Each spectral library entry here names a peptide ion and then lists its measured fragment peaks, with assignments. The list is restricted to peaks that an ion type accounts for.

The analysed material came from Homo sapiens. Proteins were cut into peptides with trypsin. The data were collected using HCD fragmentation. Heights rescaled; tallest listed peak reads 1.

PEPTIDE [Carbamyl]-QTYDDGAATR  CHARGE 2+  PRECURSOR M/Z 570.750
Masse 84.045 Int. 1.00 "immonium Q-17"
Masse 101.071 Int. 0.33 "immonium Q"
Masse 112.088 Int. 0.09 "immonium R-17"
Masse 129.066 Int. 0.33 "internal-GA"
Masse 136.076 Int. 0.40 "immonium Y"
Masse 144.077 Int. 0.38 "a1"
Masse 172.072 Int. 0.73 "b1"
Masse 175.119 Int. 0.44 "y1"
Masse 244.130 Int. 0.28 "internal-AAT"
Masse 255.108 Int. 0.25 "b2-18"
Masse 256.094 Int. 0.27 "b2-17"
Masse 273.121 Int. 0.18 "b2"
Masse 276.168 Int. 0.18 "y2"
Masse 347.204 Int. 0.32 "y3"
Masse 418.241 Int. 0.17 "y4"
Masse 475.262 Int. 0.95 "y5"
Masse 590.290 Int. 0.65 "y6"
Masse 687.309 Int. 0.08 "y7-18"
Masse 705.315 Int. 0.78 "y7"
Masse 868.378 Int. 0.33 "y8"
Masse 969.422 Int. 0.24 "y9"
Confidence in the match: 0.99

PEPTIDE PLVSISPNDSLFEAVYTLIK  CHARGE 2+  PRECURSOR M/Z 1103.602
Masse 147.112 Int. 0.06 "y1"
Masse 183.149 Int. 0.43 "a2"
Masse 201.123 Int. 0.05 "internal-SI"
Masse 211.144 Int. 1.00 "b2"
Masse 260.196 Int. 0.09 "y2"
Masse 280.164 Int. 0.16 "internal-ISP-18"
Masse 282.180 Int. 0.07 "internal-LVS-18"
Masse 282.216 Int. 0.05 "a3"
Masse 298.175 Int. 0.15 "internal-ISP"
Masse 300.191 Int. 0.05 "internal-LVS"
Masse 310.212 Int. 0.57 "b3"
Masse 327.129 Int. 0.06 "internal-PND"
Masse 369.249 Int. 0.09 "a4"
Masse 373.280 Int. 0.08 "y3"
Masse 379.233 Int. 0.48 "b4-18"
Masse 387.222 Int. 0.07 "internal-VSIS"
Masse 397.243 Int. 0.59 "b4"
Masse 414.160 Int. 0.06 "internal-SPND"
Masse 474.328 Int. 0.12 "y4"
Masse 482.333 Int. 0.14 "a5"
Masse 492.317 Int. 0.37 "b5-18"
Masse 510.329 Int. 0.16 "b5"
Masse 569.364 Int. 0.07 "a6"
Masse 579.348 Int. 0.22 "b6-18"
Masse 597.359 Int. 0.28 "b6"
Masse 637.390 Int. 0.22 "y5"
Masse 736.459 Int. 0.06 "y6"
Masse 805.426 Int. 0.14 "y14^2"
Masse 807.497 Int. 0.12 "y7"
Masse 848.941 Int. 0.09 "y15^2"
Masse 923.475 Int. 0.05 "b9"
Masse 936.543 Int. 0.11 "y8"
Masse 1083.608 Int. 0.14 "y9"
Masse 1094.592 Int. 0.05 "prec-18^2"
Masse 1196.701 Int. 0.06 "y10"
Masse 1283.722 Int. 0.15 "y11"
Masse 1398.746 Int. 0.06 "y12"
Masse 1470.751 Int. 0.05 "b14"
Masse 1512.788 Int. 0.06 "y13"
Masse 1609.845 Int. 0.77 "y14"
Masse 1696.876 Int. 0.61 "y15"
Masse 1896.994 Int. 0.15 "y17"
Confidence in the match: 0.99

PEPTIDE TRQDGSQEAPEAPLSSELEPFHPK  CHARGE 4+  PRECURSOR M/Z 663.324
Masse 101.071 Int. 0.13 "immonium Q"
Masse 102.055 Int. 0.48 "immonium E"
Masse 129.102 Int. 0.64 "y1-18"
Masse 147.113 Int. 0.18 "y1"
Masse 244.166 Int. 1.00 "y2"
Masse 298.139 Int. 0.75 "internal-EAP"
Masse 313.177 Int. 0.16 "y5^2"
Masse 369.173 Int. 0.14 "internal-APEA"
Masse 381.221 Int. 0.16 "y3"
Masse 442.699 Int. 0.19 "b8-18^2"
Masse 443.195 Int. 0.18 "b8-17^2"
Masse 451.700 Int. 0.22 "b8^2"
Masse 501.240 Int. 0.14 "b4"
Masse 558.265 Int. 0.42 "b5"
Masse 617.298 Int. 0.13 "a6"
Masse 625.344 Int. 0.96 "y5"
Masse 627.276 Int. 0.13 "b6-18"
Masse 645.292 Int. 0.48 "b6"
Masse 690.859 Int. 0.18 "y12^2"
Masse 691.357 Int. 0.21 "y12^2+i"
Masse 726.387 Int. 0.26 "y13^2"
Masse 754.384 Int. 0.36 "y6"
Masse 773.345 Int. 0.45 "b7"
Masse 839.430 Int. 0.80 "y15^2"
Masse 902.400 Int. 0.65 "b8"
Masse 973.424 Int. 0.50 "b9"
Masse 1170.564 Int. 0.17 "y10"
Confidence in the match: 0.99

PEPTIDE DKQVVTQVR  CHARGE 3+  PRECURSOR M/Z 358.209
Masse 158.093 Int. 0.04 "y1-17"
Masse 175.120 Int. 0.15 "y1"
Masse 200.141 Int. 0.04 "internal-QV-28"
Masse 226.120 Int. 0.07 "b2-18"
Masse 228.135 Int. 0.05 "internal-QV"
Masse 230.114 Int. 0.10 "internal-TQ"
Masse 244.130 Int. 0.11 "b2"
Masse 252.151 Int. 0.03 "y4^2"
Masse 257.162 Int. 0.08 "y2-17"
Masse 274.188 Int. 0.16 "y2"
Masse 329.182 Int. 0.02 "internal-VTQ"
Masse 336.195 Int. 0.03 "b6^2"
Masse 352.207 Int. 0.05 "prec-18^3"
Masse 354.179 Int. 0.09 "b3-18"
Masse 356.231 Int. 0.03 "internal-KQV"
Masse 372.189 Int. 0.17 "b3"
Masse 385.221 Int. 0.09 "y3-17"
Masse 402.247 Int. 0.25 "y3"
Masse 443.263 Int. 0.06 "a4"
Masse 453.247 Int. 0.07 "b4-18"
Masse 454.232 Int. 0.09 "b4-17"
Masse 471.258 Int. 0.48 "b4"
Masse 485.286 Int. 0.04 "y4-18"
Masse 486.271 Int. 0.05 "y4-17"
Masse 503.296 Int. 1.00 "y4"
Masse 570.325 Int. 0.04 "b5"
Masse 584.354 Int. 0.04 "y5-18"
Masse 602.365 Int. 0.07 "y5"
Confidence in the match: 0.99